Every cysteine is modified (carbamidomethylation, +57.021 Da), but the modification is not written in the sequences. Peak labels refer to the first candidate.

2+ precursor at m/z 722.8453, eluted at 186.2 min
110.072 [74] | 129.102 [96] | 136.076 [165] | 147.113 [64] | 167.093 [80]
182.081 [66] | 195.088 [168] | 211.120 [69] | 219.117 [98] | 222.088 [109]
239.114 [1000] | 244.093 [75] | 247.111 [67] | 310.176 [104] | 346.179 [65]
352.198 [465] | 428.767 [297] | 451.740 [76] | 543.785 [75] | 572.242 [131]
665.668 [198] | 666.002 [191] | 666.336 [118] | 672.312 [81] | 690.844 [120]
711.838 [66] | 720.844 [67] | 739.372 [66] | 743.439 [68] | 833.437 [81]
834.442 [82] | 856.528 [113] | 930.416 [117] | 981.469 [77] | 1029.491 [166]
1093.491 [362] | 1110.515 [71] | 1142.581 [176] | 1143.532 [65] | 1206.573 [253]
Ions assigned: 110.072 (imm. H) | 129.102 (y1-H2O) | 136.076 (imm. Y) | 147.113 (y1) | 211.120 (a2) | 239.114 (b2) | 310.176 (y2) | 352.198 (b3) | 572.242 (y4) | 690.844 (precursor-CH4SO^2) | 930.416 (y8) | 1029.491 (y9-CH4SO) | 1093.491 (y9) | 1142.581 (y10-CH4SO) | 1206.573 (y10)
Best match: THIYSGTLM[Oxidation]DYK (0.99)
Mods: oxidation on M9
Formula: C64H97N15O21S
Monoisotopic mass: 1443.6704 Da
Precursor error: +3.9 ppm
Protein's organism: Homo sapiens
Precursor neutral mass: 1443.676 Da
Residues the ladder does not order: T1-H2, S5-L8, M9-D10

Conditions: The sample was prepared from Homo sapiens. Recorded for this sample: extract: multidrug inhibitor bead kinase enrichment; method: 2 m monolithic silica-C18 column, Q Exactive. Digested with trypsin. Fragmentation technique: HCD.